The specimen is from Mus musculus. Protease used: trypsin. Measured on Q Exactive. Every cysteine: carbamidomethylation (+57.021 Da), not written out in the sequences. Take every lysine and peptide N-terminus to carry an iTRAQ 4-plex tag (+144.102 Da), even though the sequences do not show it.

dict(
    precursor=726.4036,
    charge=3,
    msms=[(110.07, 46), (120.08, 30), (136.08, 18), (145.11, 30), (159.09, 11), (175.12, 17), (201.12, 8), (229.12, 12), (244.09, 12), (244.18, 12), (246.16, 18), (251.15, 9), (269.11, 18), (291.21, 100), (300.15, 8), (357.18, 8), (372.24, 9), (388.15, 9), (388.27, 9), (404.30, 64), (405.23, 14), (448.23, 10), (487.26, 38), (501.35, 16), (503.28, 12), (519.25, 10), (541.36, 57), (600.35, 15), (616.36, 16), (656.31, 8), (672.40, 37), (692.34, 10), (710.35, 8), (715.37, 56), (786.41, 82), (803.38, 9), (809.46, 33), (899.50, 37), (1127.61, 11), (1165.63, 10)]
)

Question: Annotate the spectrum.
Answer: 291.21 -> y1 +K; 404.30 -> y2 +L; 541.36 -> y3 +H; 672.40 -> y4 +M; 809.46 -> y5 +H; 405.23 -> y5(2+); 1165.63 -> y8 +DQI; 244.18 -> b1 +V; 372.24 -> b2 +Q; 487.26 -> b3 +D; 600.35 -> b4 +L; 715.37 -> b5 +D; 786.41 -> b6 +A; 899.50 -> b7 +L; 1127.61 -> b9 +ID; 201.12 -> DL-28 internal; 229.12 -> DL internal; 244.09 -> QD internal; 251.15 -> IH internal; 269.11 -> HM internal; 300.15 -> LDA internal; 357.18 -> QDL internal; 519.25 -> IHMH internal; 110.07 -> H immonium; 145.11 -> tag ion

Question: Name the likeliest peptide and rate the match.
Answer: VQDLDALIDQIHMHLK
ID confidence: secure
Next best: n/a

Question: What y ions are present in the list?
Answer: y1, y2, y3, y4, y5 and y8.